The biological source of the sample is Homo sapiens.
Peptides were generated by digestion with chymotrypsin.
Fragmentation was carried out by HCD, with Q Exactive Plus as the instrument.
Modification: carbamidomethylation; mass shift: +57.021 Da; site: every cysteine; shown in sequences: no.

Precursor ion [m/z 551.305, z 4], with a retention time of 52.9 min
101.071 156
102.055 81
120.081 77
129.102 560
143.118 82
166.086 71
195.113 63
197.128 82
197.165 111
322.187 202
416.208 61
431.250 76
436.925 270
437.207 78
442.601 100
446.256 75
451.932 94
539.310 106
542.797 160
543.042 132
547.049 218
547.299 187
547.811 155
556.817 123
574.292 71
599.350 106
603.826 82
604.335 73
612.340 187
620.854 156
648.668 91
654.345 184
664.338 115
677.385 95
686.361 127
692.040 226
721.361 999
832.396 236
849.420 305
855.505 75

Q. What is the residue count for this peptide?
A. Residue count: 18.

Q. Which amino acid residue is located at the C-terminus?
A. F (phenylalanine).

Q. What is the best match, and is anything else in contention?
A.
1) KIIRTNEKEQLQGLNDRF, probability 99%

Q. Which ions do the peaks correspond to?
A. {"166.09": "y1", "322.19": "y2", "664.34": "y5", "721.36": "y6", "849.42": "y7", "654.35": "y16+++", "692.04": "y17+++", "855.51": "b7", "556.82": "b9++", "620.85": "b10++", "451.93": "b11+++", "832.40": "y7-NH3", "416.21": "y7-H2O++", "612.34": "b10-NH3++", "547.05": "precursor-NH3++++", "101.07": "immonium Q", "102.06": "immonium E", "120.08": "immonium F", "547.30": "precursor-NH3++++ iso1"}

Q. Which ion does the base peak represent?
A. m/z: 721.361 | Ion: y6 | Description: the last 6 residues (GLNDRF), charge 1+

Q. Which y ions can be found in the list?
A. y1, y2, y5, y6, y7, y16 and y17.

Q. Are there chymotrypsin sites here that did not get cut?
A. The number of missed sites is 2: after L11 and L14.